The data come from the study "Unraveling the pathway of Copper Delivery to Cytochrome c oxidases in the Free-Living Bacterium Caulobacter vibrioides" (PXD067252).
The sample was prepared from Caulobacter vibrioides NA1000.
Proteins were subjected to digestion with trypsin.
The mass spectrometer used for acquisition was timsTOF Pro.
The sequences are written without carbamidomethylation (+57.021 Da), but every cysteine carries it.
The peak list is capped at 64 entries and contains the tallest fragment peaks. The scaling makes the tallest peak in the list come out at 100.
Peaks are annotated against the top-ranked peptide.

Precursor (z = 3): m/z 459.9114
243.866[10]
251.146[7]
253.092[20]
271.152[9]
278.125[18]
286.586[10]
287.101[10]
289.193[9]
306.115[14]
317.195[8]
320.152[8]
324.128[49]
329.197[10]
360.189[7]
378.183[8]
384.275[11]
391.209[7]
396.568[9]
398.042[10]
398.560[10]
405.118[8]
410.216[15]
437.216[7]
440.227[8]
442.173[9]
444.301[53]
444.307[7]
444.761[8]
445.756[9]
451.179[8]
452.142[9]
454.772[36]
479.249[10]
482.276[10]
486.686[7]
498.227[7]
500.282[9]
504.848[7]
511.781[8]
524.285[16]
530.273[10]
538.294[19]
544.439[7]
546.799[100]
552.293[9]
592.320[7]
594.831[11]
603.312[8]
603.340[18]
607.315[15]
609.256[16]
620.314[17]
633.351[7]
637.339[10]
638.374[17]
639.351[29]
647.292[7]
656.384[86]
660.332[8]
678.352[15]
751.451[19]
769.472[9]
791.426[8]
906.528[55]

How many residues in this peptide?
Number of residues: 12.

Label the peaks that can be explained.
324.128: int. ADH, 437.216: int. LADH, 444.307: y3, 444.761: y7-18^2, 546.799: y9^2, 594.831: y10-17^2, 603.340: y10^2, 609.256: b6, 638.374: y5-18, 639.351: y5-17, 656.384: y5, 751.451: y6-18, 769.472: y6, 906.528: y7

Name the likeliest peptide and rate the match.
DGLADHLPDLRR, probability 0.99

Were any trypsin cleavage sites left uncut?
1 missed: after R11.